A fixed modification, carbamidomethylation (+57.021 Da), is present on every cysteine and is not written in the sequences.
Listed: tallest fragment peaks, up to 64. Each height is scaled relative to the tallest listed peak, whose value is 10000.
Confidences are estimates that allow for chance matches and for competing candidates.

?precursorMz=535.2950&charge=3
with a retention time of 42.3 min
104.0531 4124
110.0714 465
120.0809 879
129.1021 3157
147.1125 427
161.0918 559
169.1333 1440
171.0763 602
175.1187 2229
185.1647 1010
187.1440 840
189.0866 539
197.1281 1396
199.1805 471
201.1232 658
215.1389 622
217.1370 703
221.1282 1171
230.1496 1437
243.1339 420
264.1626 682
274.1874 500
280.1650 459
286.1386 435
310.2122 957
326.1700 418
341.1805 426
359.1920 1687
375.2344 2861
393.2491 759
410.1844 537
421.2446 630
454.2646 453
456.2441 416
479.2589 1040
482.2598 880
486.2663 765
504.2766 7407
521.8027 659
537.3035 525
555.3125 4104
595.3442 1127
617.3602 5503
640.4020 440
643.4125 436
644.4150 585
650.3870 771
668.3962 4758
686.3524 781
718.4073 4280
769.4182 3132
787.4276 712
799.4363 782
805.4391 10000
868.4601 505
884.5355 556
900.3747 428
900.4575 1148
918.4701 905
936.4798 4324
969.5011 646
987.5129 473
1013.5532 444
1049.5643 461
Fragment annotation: imm. M = 104.05, ST-CO internal = 161.09, PV-CO internal = 169.13, ST-H2O internal = 171.08, y1 = 175.12, TL-CO internal = 187.14, ST internal = 189.09, PV internal = 197.13, TV internal = 201.12, TL internal = 215.14, b2 = 230.15, LE internal = 243.13, y2 = 274.19, PVI internal = 310.21, EPV internal = 326.17, b3-H2O = 341.18, b3 = 359.19, y3 = 375.23, KEPV internal = 454.26, b4 = 456.24, y4-H2O = 486.27, y4 = 504.28, b5-H2O = 537.30, b5 = 555.31, y5 = 617.36, a6 = 640.40, b6-H2O = 650.39, b6 = 668.40, y6 = 718.41, y7-H2O = 787.43, b7 = 799.44, y7 = 805.44, b8-H2O = 868.46, y8-H2O = 918.47, y8 = 936.48, b9-H2O = 969.50, b9 = 987.51, y9 = 1049.56
Top hit: TKEPVIMSTLETVR
Confidence: confident, 99%
Modified residues: none; Molecular formula: C69H122N18O23S; Monoisotopic mass: 1602.8651 Da; Error: -1.2 ppm; Bonds covered: 12 of 13; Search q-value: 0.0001; Protein: Dystrophin (DMD, P11532); Location: 2857-2870; Order taken from the database: T1-K2

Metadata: Organism of origin: Homo sapiens. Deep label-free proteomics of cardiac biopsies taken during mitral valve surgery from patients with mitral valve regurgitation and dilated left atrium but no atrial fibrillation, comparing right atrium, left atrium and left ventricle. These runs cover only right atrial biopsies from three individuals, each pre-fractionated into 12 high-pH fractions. Experimental condition: material: right atrium biopsy; clinical group: mitral valve regurgitation; fraction: 2. The digest was prepared with trypsin. Measured on Q Exactive (HCD).